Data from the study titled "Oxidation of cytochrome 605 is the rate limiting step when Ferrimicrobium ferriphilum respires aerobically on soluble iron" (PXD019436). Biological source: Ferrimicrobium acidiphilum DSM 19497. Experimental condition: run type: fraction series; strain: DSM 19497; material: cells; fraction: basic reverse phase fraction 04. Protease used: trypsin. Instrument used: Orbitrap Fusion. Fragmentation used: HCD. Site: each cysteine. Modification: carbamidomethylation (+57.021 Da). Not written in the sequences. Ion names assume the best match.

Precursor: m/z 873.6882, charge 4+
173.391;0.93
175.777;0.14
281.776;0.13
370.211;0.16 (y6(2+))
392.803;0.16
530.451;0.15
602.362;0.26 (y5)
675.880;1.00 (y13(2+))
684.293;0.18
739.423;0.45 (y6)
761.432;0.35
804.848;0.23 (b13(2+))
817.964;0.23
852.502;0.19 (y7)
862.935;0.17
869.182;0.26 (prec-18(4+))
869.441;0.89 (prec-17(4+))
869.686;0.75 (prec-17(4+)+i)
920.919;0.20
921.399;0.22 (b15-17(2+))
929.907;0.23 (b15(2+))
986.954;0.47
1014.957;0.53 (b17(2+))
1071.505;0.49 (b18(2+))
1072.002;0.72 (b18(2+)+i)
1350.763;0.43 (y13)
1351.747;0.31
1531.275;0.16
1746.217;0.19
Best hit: VGTFCFNHHEHLESYLGIPASGSVIHTLNVR - weak, 60%; none of these - weak, 40%
Precursor neutral mass: 3490.724 Da